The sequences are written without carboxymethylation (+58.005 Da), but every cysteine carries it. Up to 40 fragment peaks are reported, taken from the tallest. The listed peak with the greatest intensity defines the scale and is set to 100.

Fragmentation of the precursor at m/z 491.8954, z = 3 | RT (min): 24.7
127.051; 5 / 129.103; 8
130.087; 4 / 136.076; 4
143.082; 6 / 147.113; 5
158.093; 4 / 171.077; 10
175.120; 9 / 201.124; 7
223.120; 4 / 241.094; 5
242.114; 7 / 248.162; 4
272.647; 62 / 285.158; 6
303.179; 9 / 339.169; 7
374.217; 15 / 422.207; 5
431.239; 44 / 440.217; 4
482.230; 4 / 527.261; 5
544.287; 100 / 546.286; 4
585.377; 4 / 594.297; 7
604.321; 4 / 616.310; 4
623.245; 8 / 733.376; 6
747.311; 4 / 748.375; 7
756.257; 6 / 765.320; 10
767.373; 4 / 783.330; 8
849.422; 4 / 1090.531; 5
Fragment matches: 175.12 -> y1 +R, 303.18 -> y3 +AG, 374.22 -> y4 +A, 431.24 -> y5 +G, 544.29 -> y6 +P(+15.99), 272.65 -> y6++, 748.38 -> y8 +GF, 849.42 -> y9 +T, 1090.53 -> y12 +P(+15.99)GA, 594.30 -> y13++ +P, 783.33 -> b10, 158.09 -> y1-NH3, 527.26 -> y6-NH3, 765.32 -> b10-H2O, 143.08 -> internal-AA, 171.08 -> internal-P(+15.99)G, 242.11 -> internal-P(+15.99)GA, 339.17 -> internal-PP(+15.99)GA, 440.22 -> internal-PP(+15.99)GAT
Suggested sequence: GDGGPP(+15.99)GATGFP(+15.99)GAAGR (confidence 0.70)
Precursor neutral mass: 1472.664 Da

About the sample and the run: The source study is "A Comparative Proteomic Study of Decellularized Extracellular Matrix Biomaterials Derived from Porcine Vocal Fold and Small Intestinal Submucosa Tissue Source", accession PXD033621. Material from Sus scrofa was analysed. The sample: material: vocal fold; treatment: decellularized. The proteins underwent trypsin digestion. The data come from Orbitrap Fusion.